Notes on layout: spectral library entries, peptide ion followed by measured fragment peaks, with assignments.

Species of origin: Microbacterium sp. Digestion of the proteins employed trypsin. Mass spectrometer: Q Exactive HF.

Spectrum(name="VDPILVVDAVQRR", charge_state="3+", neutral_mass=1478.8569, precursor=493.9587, mass_to_charge=[102.055, 110.072, 112.087, 120.081, 129.103, 130.087, 142.086, 143.118, 147.113, 157.133, 159.078, 159.091, 169.097, 170.059, 175.119, 183.149, 185.091, 185.164, 187.108, 201.124, 211.144, 213.087, 213.159, 215.103, 315.196, 324.229, 423.295, 471.777, 528.318, 563.274, 584.864, 612.364, 629.383, 633.389, 637.386, 727.378, 826.451], abundance=[37, 33, 41, 256, 145, 35, 32, 120, 53, 106, 45, 231, 247, 31, 321, 999, 29, 101, 407, 42, 370, 32, 35, 260, 35, 181, 39, 31, 153, 37, 32, 35, 107, 54, 31, 48, 44], annotation=["", "", "imm. R-NH3", "", "", "", "", "", "", "", "", "", "", "", "y1+", "", "", "", "a2+", "", "", "", "", "b2+", "y5++", "internal PIL", "internal PILV", "y8++", "y9++", "", "y10++", "y5-NH3+", "y5+", "y11++", "b6+", "y6-NH3+", "y7-NH3+"])
Confidence: 99%

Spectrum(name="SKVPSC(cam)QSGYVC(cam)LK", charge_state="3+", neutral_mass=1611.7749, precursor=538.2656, mass_to_charge=[129.102, 130.087, 133.043, 136.076, 147.113, 185.091, 198.124, 212.937, 216.134, 246.126, 256.166, 260.196, 297.192, 299.062, 301.060, 315.202, 420.226, 499.290, 519.296, 682.357, 739.382, 826.415, 827.408, 937.456, 1201.528], abundance=[999, 53, 273, 336, 193, 69, 52, 73, 397, 60, 57, 101, 173, 185, 100, 282, 353, 66, 263, 57, 367, 329, 79, 58, 84], annotation=["y1-H2O+", "y1-NH3+", "imm. C(cam)", "imm. Y", "y1+", "internal PS", "b2-H2O+", "", "b2+", "", "", "y2+", "b3-H2O+", "", "", "b3+", "y3+", "b5+", "y4+", "y5+", "y6+", "y7+", "", "y8-NH3+", "y10+"])
Confidence: 99%

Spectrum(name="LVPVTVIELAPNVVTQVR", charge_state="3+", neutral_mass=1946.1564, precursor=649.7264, mass_to_charge=[167.082, 169.133, 175.119, 184.109, 185.165, 197.129, 201.123, 212.103, 213.160, 243.134, 266.150, 274.187, 280.166, 298.177, 311.172, 312.229, 365.220, 369.251, 379.232, 397.244, 402.240, 503.294, 510.329, 602.362, 621.362, 639.371, 701.432, 752.454, 815.476, 816.468, 823.492, 873.459, 874.458, 895.498, 912.525, 983.570, 987.547, 1086.614, 1096.652, 1225.690], abundance=[78, 235, 222, 89, 999, 256, 105, 794, 656, 104, 132, 153, 283, 248, 261, 105, 109, 73, 171, 276, 61, 578, 167, 704, 119, 397, 309, 225, 268, 125, 151, 107, 175, 77, 923, 164, 123, 97, 76, 92], annotation=["", "internal VP-CO", "y1+", "internal PN-CO", "a2+", "internal VP", "internal VT", "internal PN", "b2+", "internal IE", "", "y2+", "internal PVT-H2O", "internal PVT", "internal PNV", "", "", "", "", "internal VPVT", "", "y4+", "b5+", "y5+", "", "internal PVTVIE", "y6+", "", "y7+", "", "", "", "", "y8-NH3+", "y8+", "y9+", "", "", "y10+", "y11+"])
Confidence: 99%

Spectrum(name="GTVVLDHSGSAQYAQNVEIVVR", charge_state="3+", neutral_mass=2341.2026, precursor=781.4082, mass_to_charge=[175.119, 185.129, 187.144, 200.104, 240.098, 240.134, 243.109, 258.109, 258.143, 274.186, 314.172, 339.166, 357.172, 373.257, 486.340, 615.384, 714.448, 828.494, 895.426, 939.535, 953.467, 956.543, 1006.465, 1024.499, 1027.590, 1105.553, 1106.545, 1134.573, 1152.560, 1190.657, 1387.680], abundance=[980, 236, 171, 207, 152, 695, 189, 131, 149, 178, 165, 135, 133, 244, 413, 999, 490, 878, 134, 229, 178, 904, 151, 195, 491, 173, 611, 132, 651, 374, 144], annotation=["y1+", "", "", "internal AQ", "", "b3-H2O+", "internal QN", "", "b3+", "y2+", "", "", "", "y3+", "y4+", "y5+", "y6+", "y7+", "", "y8-NH3+", "b10+", "y8+", "", "b11+", "y9+", "", "", "b12-H2O+", "b12+", "y10+", ""])
Confidence: 99%

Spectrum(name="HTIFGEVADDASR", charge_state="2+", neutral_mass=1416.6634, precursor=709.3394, mass_to_charge=[110.072, 120.081, 138.066, 156.077, 158.093, 166.097, 167.093, 175.119, 187.144, 193.109, 194.093, 195.088, 211.119, 215.140, 221.103, 239.114, 290.161, 306.193, 308.172, 316.176, 333.188, 352.198, 448.215, 471.271, 481.255, 499.268, 563.243, 634.281, 667.321, 685.330, 700.336, 733.348, 862.383, 919.412, 1066.480, 1105.509, 1179.565, 1262.604, 1280.613, 1290.598], abundance=[999, 48, 26, 29, 21, 111, 29, 88, 103, 39, 42, 180, 105, 40, 76, 625, 142, 62, 76, 72, 202, 78, 164, 21, 20, 42, 25, 77, 22, 26, 74, 90, 37, 259, 459, 22, 484, 25, 247, 116], annotation=["imm. H", "imm. F", "", "", "y1-NH3+", "", "", "y1+", "internal TI-CO", "", "", "", "a2+", "internal TI", "b2-H2O+", "b2+", "", "", "", "", "y3+", "b3+", "y4+", "a4+", "b4-H2O+", "b4+", "y5+", "y6+", "b6-H2O+", "b6+", "parent-H2O++", "y7+", "y8+", "y9+", "y10+", "", "y11+", "y12-H2O+", "y12+", ""])
Confidence: 99%